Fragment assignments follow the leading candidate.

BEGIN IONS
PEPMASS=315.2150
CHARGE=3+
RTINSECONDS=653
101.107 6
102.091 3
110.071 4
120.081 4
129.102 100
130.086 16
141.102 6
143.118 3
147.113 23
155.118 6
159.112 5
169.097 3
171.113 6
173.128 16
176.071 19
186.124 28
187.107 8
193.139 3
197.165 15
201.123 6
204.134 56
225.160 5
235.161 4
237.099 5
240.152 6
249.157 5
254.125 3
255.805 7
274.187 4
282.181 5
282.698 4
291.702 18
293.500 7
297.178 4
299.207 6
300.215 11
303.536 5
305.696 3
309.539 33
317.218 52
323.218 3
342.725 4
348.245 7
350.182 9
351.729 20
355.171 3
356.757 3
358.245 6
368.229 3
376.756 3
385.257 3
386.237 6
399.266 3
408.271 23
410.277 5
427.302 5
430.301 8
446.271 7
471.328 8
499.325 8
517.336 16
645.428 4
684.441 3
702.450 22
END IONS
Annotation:
| m/z | ion |
|---|---|
| 101.11 | a(1) |
| 129.10 | y(1)-H2O |
| 130.09 | y(1)-NH3 |
| 141.10 | b(3)-H2O²⁺ |
| 143.12 | internal IG-CO |
| 147.11 | y(1) |
| 159.11 | y(3)²⁺ |
| 171.11 | internal IG |
| 173.13 | internal SI-CO |
| 186.12 | y(2)-H2O |
| 187.11 | y(2)-NH3 |
| 201.12 | internal SI |
| 204.13 | y(2) |
| 225.16 | b(2)-NH3 |
| 249.16 | b(5)-NH3²⁺ |
| 282.18 | b(3)-NH3 |
| 299.21 | b(3) |
| 305.70 | b(6)-NH3²⁺ |
| 309.54 | precursor-NH3³⁺ |
| 317.22 | y(3) |
| 323.22 | y(6)²⁺ |
| 342.73 | y(7)-H2O²⁺ |
| 351.73 | y(7)²⁺ |
| 386.24 | internal IGKS |
| 399.27 | b(8)²⁺ |
| 408.27 | y(8)²⁺ |
| 410.28 | b(4)-NH3 |
| 427.30 | b(4) |
| 430.30 | y(4) |
| 499.33 | y(5)-H2O |
| 517.34 | y(5) |
| 645.43 | y(6) |
| 684.44 | y(7)-H2O |
| 702.45 | y(7) |
Ranked matches: {"KIGKSILGK": 0.99}
PTMs: none; Molecular formula: C43H82N12O11; Precursor mass error: +0.6 ppm; Matched intensity: 73%; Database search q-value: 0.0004; Organism: Homo sapiens; Observed mass: 942.623 Da; Order taken from the database: none

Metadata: This one is from Homo sapiens. Recorded for this sample: strain: LP-1; material: cell line MHC class I immunopeptides; extract: 20% acetonitrile C18 elution. The peptides under study were measured in the absence of a protease digestion step. Precursors were fragmented using HCD; instrument: Q Exactive.